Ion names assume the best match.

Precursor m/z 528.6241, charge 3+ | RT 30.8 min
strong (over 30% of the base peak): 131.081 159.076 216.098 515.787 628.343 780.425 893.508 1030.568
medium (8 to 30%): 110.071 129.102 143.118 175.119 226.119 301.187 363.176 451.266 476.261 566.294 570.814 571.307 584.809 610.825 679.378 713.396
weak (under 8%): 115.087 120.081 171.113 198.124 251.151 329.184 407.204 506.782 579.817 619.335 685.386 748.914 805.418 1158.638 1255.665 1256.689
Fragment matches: imm H (110.071), a2 (131.081), GL-28 internal (143.118), b2 (159.076), GL internal (171.113), y1 (175.119), PQ-28 internal (198.124), b3 (216.098), PQ internal (226.119), HL internal (251.151), a4 (301.187), b4 (329.184), PQH internal (363.176), y3 (451.266), LPQH internal (476.261), y8-18(2+) (506.782), y8(2+) (515.787), y4 (566.294), y9-18(2+) (570.814), y9-17(2+) (571.307), y9(2+) (579.817), y10-18(2+) (619.335), y10(2+) (628.343), y5 (679.378), y12(2+) (713.396), y13(2+) (748.914), y6 (780.425), y7 (893.508), y8 (1030.568)
Proposed peptide: SAGLPQHLTLDYLR
Conf.: 0.99
Modified residues: none
Formula: C71H114N20O21
Share of listed intensity explained: 89%
Cleavages seen: 12 of 13
Source protein: Type-4 uracil-DNA glycosylase (Amuc_0551, B2UP19)
Precursor neutral mass: 1582.850 Da

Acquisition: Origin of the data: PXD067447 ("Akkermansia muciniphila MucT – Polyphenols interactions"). The origin of the sample is Akkermansia muciniphila ATCC BAA-835. Conditions of this sample: strain: MucT (ATCC BAA-835); material: cells; medium: basal medium; treatment: vehicle control; time: 12 h. The enzyme used for digestion was trypsin. Which instrument and fragmentation? Orbitrap Exploris 480 and HCD.